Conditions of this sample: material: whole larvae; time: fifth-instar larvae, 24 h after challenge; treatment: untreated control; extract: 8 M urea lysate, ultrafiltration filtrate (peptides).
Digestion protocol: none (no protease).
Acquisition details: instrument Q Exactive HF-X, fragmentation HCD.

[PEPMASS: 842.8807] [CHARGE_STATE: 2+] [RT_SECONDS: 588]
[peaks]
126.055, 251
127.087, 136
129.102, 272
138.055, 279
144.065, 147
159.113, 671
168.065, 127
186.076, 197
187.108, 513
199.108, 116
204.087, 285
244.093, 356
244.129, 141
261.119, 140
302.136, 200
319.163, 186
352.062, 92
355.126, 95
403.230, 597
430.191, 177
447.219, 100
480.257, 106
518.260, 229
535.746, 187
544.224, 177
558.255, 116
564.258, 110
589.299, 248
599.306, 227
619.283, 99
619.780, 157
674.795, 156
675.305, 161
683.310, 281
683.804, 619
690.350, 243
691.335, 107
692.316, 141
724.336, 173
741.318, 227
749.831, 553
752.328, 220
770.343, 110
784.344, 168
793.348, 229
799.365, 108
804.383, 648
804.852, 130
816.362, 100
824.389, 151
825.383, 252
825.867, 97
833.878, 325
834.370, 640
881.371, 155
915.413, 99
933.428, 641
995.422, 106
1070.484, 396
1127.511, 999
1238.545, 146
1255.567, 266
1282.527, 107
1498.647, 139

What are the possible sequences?
SVDQQGHENTADREV (firm)

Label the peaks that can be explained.
mz,ion
403.230,y3
518.260,y4
589.299,y5
690.350,y6
804.383,y7
933.428,y8
1070.484,y9
535.746,y9²⁺
1127.511,y10
564.258,y10²⁺
1255.567,y11
692.316,y12²⁺
1498.647,y13
749.831,y13²⁺
799.365,y14²⁺
187.108,b2
302.136,b3
430.191,b4
558.255,b5
752.328,b7
881.371,b8
995.422,b9
1282.527,b12
784.344,b14²⁺
915.413,y8-H2O
1238.545,y11-NH3
619.283,y11-H2O²⁺
619.780,y11-NH3²⁺
683.310,y12-H2O²⁺
683.804,y12-NH3²⁺
741.318,y13-NH3²⁺
159.113,a2
724.336,a7
833.878,p-H2O²⁺
834.370,p-NH3²⁺
244.093,internal DQ

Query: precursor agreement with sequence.
That is an error of +1.2 ppm, since the calculated m/z is 842.8797.

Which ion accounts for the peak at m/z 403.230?
m/z 403.230 is labelled y3, which refers to the last 3 residues (REV), charge 1+.